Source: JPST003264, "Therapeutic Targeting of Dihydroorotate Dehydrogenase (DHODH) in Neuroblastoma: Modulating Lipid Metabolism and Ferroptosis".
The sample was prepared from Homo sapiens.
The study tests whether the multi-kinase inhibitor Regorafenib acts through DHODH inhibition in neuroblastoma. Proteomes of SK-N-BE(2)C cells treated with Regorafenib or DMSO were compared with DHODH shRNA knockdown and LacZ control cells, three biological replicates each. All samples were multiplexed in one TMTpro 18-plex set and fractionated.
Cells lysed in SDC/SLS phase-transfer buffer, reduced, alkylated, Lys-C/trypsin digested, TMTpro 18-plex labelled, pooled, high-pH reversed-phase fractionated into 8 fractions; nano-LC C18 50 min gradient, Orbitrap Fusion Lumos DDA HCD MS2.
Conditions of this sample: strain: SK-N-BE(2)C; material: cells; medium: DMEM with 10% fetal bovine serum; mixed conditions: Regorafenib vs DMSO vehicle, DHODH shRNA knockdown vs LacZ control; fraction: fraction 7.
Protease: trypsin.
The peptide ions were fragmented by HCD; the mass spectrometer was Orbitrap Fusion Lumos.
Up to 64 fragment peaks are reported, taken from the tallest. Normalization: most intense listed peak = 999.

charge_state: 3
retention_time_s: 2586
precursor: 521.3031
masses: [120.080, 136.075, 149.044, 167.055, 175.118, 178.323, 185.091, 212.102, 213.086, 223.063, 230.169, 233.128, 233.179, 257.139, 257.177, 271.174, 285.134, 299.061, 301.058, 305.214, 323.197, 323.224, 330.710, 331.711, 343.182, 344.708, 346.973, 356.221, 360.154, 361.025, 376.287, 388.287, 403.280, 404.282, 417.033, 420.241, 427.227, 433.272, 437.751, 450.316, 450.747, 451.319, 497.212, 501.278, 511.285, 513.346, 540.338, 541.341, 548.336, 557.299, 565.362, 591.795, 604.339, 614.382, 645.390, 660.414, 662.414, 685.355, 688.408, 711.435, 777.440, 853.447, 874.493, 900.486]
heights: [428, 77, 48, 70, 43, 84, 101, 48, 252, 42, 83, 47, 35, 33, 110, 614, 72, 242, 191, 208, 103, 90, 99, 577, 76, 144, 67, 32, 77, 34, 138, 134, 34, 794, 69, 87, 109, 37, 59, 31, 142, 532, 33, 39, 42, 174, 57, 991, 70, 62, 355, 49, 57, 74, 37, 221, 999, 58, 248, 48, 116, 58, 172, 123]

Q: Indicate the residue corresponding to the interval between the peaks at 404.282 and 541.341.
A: The interval measures 137.059 and matches histidine (H), residue mass 137.059.

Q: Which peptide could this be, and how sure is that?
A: [+304.2071]-VHFPDPNK[+304.2071] (prob. 0.99)

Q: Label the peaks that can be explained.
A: 120.080 [Imm-F] | 185.091 [int. PD-CO] | 212.102 [int. PN] | 213.086 [int. PD] | 257.139 [int. HF-CO] | 271.174 [b2++] | 285.134 [int. HF] | 305.214 [cleaved tag] | 323.197 [y3-NH3++] | 331.711 [y3++] | 344.708 [b3++] | 360.154 [int. FPD] | 376.287 [a1] | 404.282 [b1] | 437.751 [y5++] | 450.747 [b5++] | 451.319 [y1] | 497.212 [int. HFPD] | 511.285 [y6++] | 513.346 [a2] | 541.341 [b2] | 548.336 [y2-NH3] | 565.362 [y2] | 645.390 [y3-NH3] | 660.414 [a3] | 662.414 [y3] | 688.408 [b3] | 777.440 [y4] | 874.493 [y5] | 900.486 [b5]

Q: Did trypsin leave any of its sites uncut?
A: It has none.

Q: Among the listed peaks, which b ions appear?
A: b1, b2, b3 and b5.